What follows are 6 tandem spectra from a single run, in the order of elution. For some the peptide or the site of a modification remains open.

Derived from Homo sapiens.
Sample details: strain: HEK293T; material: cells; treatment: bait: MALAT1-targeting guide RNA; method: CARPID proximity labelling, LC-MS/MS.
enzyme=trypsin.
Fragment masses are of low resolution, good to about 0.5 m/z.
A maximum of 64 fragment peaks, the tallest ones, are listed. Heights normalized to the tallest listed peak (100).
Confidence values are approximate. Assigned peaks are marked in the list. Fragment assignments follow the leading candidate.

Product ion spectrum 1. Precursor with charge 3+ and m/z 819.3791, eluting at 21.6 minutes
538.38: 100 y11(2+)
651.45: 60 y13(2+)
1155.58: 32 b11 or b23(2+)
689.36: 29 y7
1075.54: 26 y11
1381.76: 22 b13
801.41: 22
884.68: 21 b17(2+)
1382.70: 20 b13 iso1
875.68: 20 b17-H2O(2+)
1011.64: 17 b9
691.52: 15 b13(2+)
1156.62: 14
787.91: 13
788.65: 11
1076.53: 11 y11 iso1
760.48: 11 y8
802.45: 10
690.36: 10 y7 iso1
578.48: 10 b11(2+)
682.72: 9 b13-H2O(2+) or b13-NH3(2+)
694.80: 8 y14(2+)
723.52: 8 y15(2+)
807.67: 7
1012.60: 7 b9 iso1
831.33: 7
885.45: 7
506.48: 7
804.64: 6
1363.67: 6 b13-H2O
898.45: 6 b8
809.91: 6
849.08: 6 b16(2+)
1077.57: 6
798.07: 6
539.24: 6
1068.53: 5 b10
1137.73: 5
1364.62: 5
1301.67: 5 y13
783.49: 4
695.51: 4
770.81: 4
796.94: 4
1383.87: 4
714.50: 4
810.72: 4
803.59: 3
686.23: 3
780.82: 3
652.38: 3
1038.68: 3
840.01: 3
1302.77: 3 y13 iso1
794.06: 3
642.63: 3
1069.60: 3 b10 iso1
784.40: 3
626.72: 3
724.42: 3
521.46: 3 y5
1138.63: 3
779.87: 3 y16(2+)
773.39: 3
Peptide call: ARGPEEEEIGSPEPM(ox)AAPASASQ(deam)K
Est. probability: 80%
Lower-ranked matches: none in contention

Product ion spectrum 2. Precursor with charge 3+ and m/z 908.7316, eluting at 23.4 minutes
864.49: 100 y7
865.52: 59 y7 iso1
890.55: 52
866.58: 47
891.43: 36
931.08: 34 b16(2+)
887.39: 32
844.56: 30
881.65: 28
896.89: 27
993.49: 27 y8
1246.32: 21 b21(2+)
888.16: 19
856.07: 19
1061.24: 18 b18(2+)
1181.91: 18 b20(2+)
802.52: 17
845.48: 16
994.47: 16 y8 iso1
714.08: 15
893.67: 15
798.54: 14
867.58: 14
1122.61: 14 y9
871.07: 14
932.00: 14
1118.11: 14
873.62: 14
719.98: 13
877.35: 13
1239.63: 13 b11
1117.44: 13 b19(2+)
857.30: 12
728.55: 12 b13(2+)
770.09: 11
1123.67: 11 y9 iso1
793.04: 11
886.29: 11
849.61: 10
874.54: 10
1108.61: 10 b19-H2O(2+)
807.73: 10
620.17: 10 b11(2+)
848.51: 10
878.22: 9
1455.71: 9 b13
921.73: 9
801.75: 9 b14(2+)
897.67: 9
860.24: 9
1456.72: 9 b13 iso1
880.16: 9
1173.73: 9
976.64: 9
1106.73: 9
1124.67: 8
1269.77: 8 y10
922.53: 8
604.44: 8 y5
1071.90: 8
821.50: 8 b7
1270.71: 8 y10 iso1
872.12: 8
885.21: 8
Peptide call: LPQQ(deam)DHTTTTDSEM(ox)EEPYLQESK
Est. probability: 45%
Lower-ranked matches: LPQ(deam)QDHTTTTDSEM(ox)EEPYLQESK (prob. 40%)
Localization is not certain.
Protein: Polyhomeotic-like protein 2 (PHC2, Q8IXK0)

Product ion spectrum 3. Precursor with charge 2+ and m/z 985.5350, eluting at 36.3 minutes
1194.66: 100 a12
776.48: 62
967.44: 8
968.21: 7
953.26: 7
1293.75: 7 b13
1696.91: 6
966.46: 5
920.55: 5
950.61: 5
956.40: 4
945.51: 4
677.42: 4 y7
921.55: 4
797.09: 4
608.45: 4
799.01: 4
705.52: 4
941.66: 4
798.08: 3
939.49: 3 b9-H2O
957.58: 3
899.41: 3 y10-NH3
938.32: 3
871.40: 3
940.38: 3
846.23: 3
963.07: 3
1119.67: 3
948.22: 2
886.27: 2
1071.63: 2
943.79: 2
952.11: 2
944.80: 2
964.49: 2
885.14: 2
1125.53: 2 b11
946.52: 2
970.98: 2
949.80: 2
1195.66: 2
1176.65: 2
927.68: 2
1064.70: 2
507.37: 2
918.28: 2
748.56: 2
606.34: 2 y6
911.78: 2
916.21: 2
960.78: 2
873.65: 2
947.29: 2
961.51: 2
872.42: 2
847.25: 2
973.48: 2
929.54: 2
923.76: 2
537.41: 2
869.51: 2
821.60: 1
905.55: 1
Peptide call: ALKESAKQTPAPAASVTGSR
Est. probability: 30%
Lower-ranked matches: VAPAPAAVVPPTGPGM(ox)APVPTG (prob. 30%)
More than one sequence is compatible with the scan.

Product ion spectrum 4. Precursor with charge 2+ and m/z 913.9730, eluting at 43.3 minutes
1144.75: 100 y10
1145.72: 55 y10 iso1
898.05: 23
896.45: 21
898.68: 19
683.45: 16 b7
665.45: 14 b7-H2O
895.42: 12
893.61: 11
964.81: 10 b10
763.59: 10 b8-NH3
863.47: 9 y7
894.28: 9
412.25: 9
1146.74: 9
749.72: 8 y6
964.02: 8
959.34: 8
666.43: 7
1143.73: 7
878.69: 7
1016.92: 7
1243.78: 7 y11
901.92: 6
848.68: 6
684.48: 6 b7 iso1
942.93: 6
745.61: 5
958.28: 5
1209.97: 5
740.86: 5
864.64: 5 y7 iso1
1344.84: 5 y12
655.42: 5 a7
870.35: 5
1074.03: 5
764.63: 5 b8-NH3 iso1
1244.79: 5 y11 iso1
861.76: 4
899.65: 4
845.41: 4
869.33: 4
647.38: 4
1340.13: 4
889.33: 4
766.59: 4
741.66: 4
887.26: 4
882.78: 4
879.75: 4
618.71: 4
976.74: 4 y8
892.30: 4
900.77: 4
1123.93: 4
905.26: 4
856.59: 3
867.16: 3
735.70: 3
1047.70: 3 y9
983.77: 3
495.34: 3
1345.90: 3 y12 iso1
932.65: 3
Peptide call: APGEQTVPALNLQ(deam)NAFR
Est. probability: 50%
Lower-ranked matches: APGEQTVPALNLQN(deam)AFR (prob. 40%); APGEQTVPALN(deam)LQNAFR (prob. 5%)
Localization is not certain.
Protein: FACT complex subunit SPT16 (SUPT16H, Q9Y5B9)

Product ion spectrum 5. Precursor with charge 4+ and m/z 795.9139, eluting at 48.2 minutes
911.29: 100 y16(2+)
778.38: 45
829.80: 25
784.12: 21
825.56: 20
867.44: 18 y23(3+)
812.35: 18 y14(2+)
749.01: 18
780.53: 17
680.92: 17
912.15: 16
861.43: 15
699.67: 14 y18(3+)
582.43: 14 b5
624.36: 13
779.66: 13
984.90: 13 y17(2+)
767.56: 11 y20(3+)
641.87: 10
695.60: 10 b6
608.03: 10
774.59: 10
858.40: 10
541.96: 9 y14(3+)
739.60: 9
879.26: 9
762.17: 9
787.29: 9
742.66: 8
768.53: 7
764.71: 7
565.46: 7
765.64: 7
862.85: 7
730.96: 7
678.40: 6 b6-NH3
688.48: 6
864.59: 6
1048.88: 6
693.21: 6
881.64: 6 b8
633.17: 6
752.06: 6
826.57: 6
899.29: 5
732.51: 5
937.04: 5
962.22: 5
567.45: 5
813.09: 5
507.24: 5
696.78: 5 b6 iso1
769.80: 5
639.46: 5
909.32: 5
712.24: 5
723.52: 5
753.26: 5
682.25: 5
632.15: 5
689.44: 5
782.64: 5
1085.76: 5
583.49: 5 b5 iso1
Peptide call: LLQNILDAGFQM(ox)PTPIQM(diox)QAIPVMLHGR
Est. probability: 25%
Lower-ranked matches: LLQNILDAGFQM(ox)PTPIQMQAIPVM(diox)LHGR (prob. 10%)
Localization is not certain.

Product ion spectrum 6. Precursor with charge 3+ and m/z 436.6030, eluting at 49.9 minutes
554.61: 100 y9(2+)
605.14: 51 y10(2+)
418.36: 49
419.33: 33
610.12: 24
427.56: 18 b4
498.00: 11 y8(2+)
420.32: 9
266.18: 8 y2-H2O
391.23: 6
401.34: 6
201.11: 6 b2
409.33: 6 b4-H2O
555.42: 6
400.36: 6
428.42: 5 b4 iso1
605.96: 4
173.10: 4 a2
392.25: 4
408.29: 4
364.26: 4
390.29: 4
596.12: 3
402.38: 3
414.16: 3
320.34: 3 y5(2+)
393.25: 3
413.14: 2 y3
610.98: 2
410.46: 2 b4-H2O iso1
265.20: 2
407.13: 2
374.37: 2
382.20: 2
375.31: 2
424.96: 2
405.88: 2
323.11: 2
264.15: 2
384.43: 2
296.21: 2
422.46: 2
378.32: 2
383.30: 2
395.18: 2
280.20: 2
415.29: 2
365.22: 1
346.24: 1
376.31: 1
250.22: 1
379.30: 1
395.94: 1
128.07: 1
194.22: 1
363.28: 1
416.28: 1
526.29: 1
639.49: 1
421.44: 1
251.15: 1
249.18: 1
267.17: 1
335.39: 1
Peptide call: VTLILELLQ(deam)HK
Est. probability: 98%
Lower-ranked matches: none in contention
Calculated monoisotopic mass: 1306.7860 Da
Precursor error: +0.9 ppm
Protein: HEAT repeat-containing protein 1 (HEATR1, Q9H583)